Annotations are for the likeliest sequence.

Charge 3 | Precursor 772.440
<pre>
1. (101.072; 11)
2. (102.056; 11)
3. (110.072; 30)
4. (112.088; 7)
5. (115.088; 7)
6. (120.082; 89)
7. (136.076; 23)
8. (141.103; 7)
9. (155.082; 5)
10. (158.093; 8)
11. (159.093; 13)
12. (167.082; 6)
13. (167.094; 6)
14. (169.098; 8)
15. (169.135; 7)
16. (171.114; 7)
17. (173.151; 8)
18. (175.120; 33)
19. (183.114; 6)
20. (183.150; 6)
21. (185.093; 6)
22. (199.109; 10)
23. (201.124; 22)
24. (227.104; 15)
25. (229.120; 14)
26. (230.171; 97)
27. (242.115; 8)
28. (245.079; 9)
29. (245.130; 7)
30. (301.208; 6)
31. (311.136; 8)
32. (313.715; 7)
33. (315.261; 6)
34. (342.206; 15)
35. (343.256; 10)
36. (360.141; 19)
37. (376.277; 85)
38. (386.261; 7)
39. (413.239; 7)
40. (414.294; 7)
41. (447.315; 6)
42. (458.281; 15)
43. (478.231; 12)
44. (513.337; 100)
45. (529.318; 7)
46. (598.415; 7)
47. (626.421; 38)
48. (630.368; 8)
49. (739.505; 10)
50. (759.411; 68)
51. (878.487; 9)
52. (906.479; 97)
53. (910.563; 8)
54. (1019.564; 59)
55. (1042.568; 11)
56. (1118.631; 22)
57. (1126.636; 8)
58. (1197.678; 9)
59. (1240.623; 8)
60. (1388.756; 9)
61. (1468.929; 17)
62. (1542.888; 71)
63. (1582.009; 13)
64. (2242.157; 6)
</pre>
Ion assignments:
y1 +K[TMT6plex] 376.277
y2 +H 513.337
y3 +L 626.421
y3^2+ 313.715
y4 +I 739.505
y6 +NG 910.563
y8 +TD 1126.636
y9 +A 1197.678
b1 +[TMT6plex]-L 343.256
b2 +D 458.281
b3 +A 529.318
b4 +T 630.368
b5 +E 759.411
b6 +F 906.479
b7 +I 1019.564
b8 +V 1118.631
a1 315.261
a6 878.487
internal-VA 171.114
imm(E) 102.056
imm(H) 110.072
imm(F) 120.082
whole tag 230.171
Candidate: [TMT6plex]-LDATEFIVATDNGILHK[TMT6plex] [very high, 99%]
Formula: C99[13C]8H173N23[15N]2O31; Monoisotopic mass: 2314.2938 Da; Share of listed intensity explained: 62%; Bond coverage: 14 of 16; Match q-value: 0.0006; Precursor neutral mass: 2314.298 Da; Order taken from the database: T10-D11, N12-G13

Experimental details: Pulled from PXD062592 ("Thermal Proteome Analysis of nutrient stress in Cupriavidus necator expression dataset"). The specimen is from Cupriavidus necator H16. Sample conditions: strain: H16; material: cells. Proteins were digested with trypsin. The peptides were measured on Q Exactive. Where isotope peaks gave a fragment's charge, it was converted to its singly charged m/z.